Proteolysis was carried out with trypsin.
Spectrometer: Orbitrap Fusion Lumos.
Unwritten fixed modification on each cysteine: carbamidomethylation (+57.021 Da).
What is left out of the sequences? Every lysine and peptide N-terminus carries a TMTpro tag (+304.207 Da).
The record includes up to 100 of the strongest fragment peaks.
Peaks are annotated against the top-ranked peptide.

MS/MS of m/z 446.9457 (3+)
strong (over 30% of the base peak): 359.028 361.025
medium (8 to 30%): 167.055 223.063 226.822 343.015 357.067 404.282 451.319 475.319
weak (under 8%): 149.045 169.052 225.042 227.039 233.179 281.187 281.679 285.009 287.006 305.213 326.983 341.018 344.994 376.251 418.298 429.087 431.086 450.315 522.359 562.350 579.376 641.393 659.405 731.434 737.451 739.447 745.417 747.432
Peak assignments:
- 281.679: y2-NH3²⁺
- 305.213: cleaved tag
- 404.282: b1
- 451.319: y1
- 475.319: b2
- 562.350: y2-NH3
- 579.376: y2
- 641.393: b4-H2O
- 659.405: b4
Sequences that fit:
#1 VAPSTQK [0.99]
Modifications: only the fixed ones
Calculated monoisotopic mass: 1337.8164 Da
Precursor error: -0.8 ppm
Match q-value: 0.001